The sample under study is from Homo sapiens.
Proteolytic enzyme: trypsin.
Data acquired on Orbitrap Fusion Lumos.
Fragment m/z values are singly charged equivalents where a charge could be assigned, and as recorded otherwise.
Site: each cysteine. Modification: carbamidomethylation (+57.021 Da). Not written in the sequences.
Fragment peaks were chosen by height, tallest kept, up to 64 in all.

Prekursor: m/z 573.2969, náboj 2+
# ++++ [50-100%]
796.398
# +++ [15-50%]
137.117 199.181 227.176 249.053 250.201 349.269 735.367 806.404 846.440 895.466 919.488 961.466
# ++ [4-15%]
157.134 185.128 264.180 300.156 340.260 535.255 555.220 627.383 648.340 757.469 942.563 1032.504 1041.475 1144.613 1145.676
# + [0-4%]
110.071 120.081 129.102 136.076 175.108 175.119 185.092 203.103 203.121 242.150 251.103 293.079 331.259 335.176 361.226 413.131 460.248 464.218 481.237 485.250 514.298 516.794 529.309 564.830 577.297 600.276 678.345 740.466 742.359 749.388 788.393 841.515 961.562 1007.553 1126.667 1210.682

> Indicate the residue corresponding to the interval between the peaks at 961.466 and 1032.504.
A difference of 71.038 is observed; it matches alanine (A), residue mass 71.037.

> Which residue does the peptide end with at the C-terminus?
Lysine, written K.

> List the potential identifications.
IADPTLAEMGK
Match probability: 99%
Alternative assignments: -

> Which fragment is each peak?
ion	m/z
y1-H2O	129.102
a2	157.134
b2	185.128
b3	300.156
y3	335.176
y4	464.218
y9^2	481.237
y5	535.255
y6	648.340
y7	749.388
y8	846.440
y9	961.466
y10	1032.504

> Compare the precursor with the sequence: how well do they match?
The theoretical value, m/z 573.2972, yields a relative error of -0.5 ppm.

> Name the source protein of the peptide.
Pyridoxal-dependent decarboxylase domain-containing protein 1 (PDXDC1, Q6P996), residues 8 to 18; the same sequence is also encoded elsewhere (other genes: 1).